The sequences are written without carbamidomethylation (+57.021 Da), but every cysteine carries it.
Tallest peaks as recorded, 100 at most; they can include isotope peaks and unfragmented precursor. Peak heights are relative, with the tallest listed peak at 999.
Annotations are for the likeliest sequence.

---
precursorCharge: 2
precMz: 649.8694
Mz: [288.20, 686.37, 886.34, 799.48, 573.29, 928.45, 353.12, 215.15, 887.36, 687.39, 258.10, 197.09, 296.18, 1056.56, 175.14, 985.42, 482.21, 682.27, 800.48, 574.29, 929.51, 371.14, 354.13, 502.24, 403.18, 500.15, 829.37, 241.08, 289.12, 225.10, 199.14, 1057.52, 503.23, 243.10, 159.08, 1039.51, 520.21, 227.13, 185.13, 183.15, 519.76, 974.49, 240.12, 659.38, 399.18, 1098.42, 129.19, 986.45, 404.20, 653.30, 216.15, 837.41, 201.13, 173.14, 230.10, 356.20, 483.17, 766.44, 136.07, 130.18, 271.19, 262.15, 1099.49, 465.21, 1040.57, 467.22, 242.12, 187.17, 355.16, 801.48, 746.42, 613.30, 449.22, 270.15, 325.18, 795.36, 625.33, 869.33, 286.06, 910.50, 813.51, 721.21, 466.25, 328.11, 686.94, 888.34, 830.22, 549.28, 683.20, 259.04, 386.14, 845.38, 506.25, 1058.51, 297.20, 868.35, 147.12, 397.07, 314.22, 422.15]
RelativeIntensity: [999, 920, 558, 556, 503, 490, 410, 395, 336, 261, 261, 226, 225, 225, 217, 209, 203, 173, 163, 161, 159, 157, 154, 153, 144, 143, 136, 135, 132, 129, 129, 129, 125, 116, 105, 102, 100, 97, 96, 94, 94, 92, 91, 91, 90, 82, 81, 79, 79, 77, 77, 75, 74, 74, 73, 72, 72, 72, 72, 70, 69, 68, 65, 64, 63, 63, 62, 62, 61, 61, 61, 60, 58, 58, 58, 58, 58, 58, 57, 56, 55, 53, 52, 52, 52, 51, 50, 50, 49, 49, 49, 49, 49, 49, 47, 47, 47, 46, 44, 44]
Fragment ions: 288.20 is y2; 686.37 is y6; 799.48 is y7; 573.29 is y5; 928.45 is y8; 353.12 is b3-H2O; 215.15 is a2; 1056.56 is y9; 175.14 is y1; 482.21 is b4-H2O; 800.48 is y7 M+1; 574.29 is y5 M+1; 929.51 is y8 M+1; 371.14 is b3; 502.24 is y4; 403.18 is y3; 500.15 is b4; 225.10 is b2-H2O; 1057.52 is y9 M+1; 243.10 is b2; 1039.51 is y9-NH3; 271.19 is y2-NH3; 1040.57 is y9-NH3 M+1; 613.30 is b5; 270.15 is y2-H2O; 910.50 is y8-H2O; 386.14 is y3-NH3
Assignment: EIQEILAVDLR - very strong
Modifications: none; Calculated monoisotopic mass: 1297.7242 Da; Error: +0.1 ppm; Share of listed intensity explained: 49%; From protein: Transposase (Tery_3743, Q10Y78); Position in protein: 151-161; Taxon: Trichodesmium erythraeum; Neutral mass: 1297.724 Da; Stretches of unproven order: E1-I2

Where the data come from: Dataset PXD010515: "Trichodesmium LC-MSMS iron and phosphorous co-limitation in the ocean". organism=Trichodesmium erythraeum IMS101. Sample conditions: strain: IMS101. Protein cleavage by trypsin. Measurements were performed with Orbitrap Fusion as the instrument. Fragments were measured at unit resolution, so match them within 0.5 m/z.